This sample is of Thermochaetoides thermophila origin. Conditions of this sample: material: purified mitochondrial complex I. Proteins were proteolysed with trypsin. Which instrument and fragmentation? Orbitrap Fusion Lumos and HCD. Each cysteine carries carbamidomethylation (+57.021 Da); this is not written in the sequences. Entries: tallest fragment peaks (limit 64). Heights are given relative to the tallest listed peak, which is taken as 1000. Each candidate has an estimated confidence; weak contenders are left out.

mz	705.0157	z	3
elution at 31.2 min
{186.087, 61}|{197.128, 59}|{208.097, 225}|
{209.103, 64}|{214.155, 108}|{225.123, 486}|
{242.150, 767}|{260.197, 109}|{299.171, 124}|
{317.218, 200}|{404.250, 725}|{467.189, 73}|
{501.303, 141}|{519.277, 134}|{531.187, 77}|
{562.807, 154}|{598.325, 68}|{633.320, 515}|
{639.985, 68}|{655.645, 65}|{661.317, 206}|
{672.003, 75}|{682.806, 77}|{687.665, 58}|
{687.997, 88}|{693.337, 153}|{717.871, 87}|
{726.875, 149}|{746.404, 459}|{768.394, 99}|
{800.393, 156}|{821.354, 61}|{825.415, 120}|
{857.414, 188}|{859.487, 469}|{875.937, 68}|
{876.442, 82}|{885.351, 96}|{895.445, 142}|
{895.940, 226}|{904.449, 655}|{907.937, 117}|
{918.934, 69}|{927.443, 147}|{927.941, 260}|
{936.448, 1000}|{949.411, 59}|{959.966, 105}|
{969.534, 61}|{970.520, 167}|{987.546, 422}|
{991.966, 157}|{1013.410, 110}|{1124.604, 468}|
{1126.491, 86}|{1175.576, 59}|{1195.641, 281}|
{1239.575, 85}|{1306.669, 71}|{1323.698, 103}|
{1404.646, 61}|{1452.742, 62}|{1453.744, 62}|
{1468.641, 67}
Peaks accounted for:
260.197  y2 +LK
317.218  y3 +G
404.250  y4 +S
519.277  y5 +D
633.320  y6 +N
746.404  y7 +I
859.487  y8 +L
987.546  y9 +Q
1124.604  y10 +H
562.807  y10++
1195.641  y11 +A
598.325  y11++
1323.698  y12 +Q
1452.742  y13 +E
726.875  y13++
800.393  y14++ +M(+15.99)
857.414  y15++ +N
907.937  y16++ +T
936.448  y17++ +G
242.150  b2 +LQ
299.171  b3 +G
1126.491  b10
969.534  y9-H2O
970.520  y9-NH3
1306.669  y12-NH3
717.871  y13-H2O++
768.394  y14-CH4SO++
825.415  y15-CH4SO++
875.937  y16-CH4SO++
904.449  y17-CH4SO++
927.941  y17-NH3++
991.966  y18-NH3++
225.123  b2-NH3
214.155  a2
186.087  int. QG
209.103  int. AH
876.442  y16-CH4SO++ M+1
1453.744  y13 M+1
Leading candidate: LQGTNM(+15.99)EQAHQLINDSGLK (0.99)
Theoretical neutral mass: 2112.0270 Da
Mass error: -0.8 ppm
Share of listed intensity explained: 78%
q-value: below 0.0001
Protein: Succinate--CoA ligase [ADP-forming] subunit beta, mitochondrial (CTHT_0005390, G0RY46)
Protein positions: 835-853